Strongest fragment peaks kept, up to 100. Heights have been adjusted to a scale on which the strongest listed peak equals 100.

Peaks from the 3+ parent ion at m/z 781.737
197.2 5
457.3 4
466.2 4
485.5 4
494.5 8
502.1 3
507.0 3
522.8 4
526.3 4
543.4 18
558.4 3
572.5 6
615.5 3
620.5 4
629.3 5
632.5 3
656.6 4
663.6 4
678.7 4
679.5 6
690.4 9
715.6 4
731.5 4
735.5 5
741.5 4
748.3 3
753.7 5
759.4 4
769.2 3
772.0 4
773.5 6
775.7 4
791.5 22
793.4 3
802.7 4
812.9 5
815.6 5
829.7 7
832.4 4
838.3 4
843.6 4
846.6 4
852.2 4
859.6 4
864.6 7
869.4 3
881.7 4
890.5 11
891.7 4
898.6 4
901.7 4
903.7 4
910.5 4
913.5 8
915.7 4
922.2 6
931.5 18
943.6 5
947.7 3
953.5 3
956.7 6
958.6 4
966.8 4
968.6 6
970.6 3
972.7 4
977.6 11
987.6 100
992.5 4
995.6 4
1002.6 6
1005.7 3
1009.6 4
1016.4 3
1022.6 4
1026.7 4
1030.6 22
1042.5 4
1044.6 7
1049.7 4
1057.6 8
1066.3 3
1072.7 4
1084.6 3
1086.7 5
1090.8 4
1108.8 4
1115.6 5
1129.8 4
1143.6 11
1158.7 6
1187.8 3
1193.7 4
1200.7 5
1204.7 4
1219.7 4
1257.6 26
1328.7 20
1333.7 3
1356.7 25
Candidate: VTDDGRDATVLNVPVTFPPSSR
How sure: very high
PTMs: none | Chemical formula: C101H163N29O35 | Cleavages seen: 10 of 21 | Neutral mass: 2342.189 Da | Residues whose order the peaks leave open: V1-D7, A8-T9, P18-R22
Identified fragments:
543.4  y5
690.4  y6
791.5  y7
890.5  y8
987.6  y9
494.5  y9++
1086.7  y10
1200.7  y11
759.4  b7
931.5  b9
1030.6  b10
1143.6  b11
1257.6  b12
1356.7  b13
526.3  y5-NH3
913.5  b9-H2O
1328.7  a13
891.7  y8 M+1

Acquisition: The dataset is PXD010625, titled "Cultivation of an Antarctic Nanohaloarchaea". Experimental condition: run type: fraction series; organism: Candidatus Nanohaloarchaeum antarcticus with Halorubrum lacusprofundi (enrichment co-culture); material: cells (whole cell protein extract); extract: SDS-PAGE gel slice, in-gel trypsin digest; fraction: gel slice 52-95 kDa. Proteins were digested with trypsin. Mass spectrometer: Orbitrap Fusion Lumos. Low-resolution MS/MS; allow 0.5 m/z on fragment masses.